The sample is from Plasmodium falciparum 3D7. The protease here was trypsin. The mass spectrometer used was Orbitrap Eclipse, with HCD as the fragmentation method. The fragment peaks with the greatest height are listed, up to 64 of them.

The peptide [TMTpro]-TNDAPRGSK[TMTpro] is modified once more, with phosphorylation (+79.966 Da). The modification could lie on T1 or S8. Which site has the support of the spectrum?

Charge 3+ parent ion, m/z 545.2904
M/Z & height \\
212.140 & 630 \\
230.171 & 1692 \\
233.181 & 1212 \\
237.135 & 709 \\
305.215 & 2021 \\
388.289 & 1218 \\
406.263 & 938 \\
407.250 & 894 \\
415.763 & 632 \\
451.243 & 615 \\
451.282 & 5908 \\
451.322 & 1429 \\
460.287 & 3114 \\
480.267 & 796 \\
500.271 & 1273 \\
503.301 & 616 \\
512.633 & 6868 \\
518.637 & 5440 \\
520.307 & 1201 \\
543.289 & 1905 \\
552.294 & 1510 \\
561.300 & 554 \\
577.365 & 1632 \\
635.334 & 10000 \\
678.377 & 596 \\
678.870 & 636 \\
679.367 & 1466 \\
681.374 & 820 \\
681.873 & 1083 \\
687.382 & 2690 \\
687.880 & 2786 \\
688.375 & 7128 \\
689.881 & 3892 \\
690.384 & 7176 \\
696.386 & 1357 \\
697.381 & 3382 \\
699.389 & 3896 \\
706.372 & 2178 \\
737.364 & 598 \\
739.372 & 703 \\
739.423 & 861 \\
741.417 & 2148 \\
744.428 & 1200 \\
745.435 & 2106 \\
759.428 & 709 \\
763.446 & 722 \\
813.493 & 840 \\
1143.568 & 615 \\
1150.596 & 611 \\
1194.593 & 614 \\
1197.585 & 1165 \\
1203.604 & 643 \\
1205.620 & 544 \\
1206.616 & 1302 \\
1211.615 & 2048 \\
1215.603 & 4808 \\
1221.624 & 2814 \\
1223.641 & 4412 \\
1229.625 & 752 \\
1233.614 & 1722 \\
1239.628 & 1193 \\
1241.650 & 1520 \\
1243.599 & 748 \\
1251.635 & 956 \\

Evidence: y6(2+) at 500.271, b3 at 635.334 and b4 at 706.372. Fits S8. Does not fit T1. The site is S8, and the peptide is written [TMTpro]-TNDAPRGS[Phospho]K[TMTpro].

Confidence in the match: almost certain
Peaks accounted for: 451.322 -> y1; 500.271 -> y6(2+); 406.263 -> b1; 520.307 -> b2; 635.334 -> b3; 706.372 -> b4; 480.267 -> b6(2+); 577.365 -> y3-H3PO4; 415.763 -> y5-H3PO4(2+); 451.282 -> y6-H3PO4(2+); 543.289 -> b8-H3PO4(2+); 678.377 -> a4; 512.633 -> parent-H3PO4(3+); 305.215 -> whole tag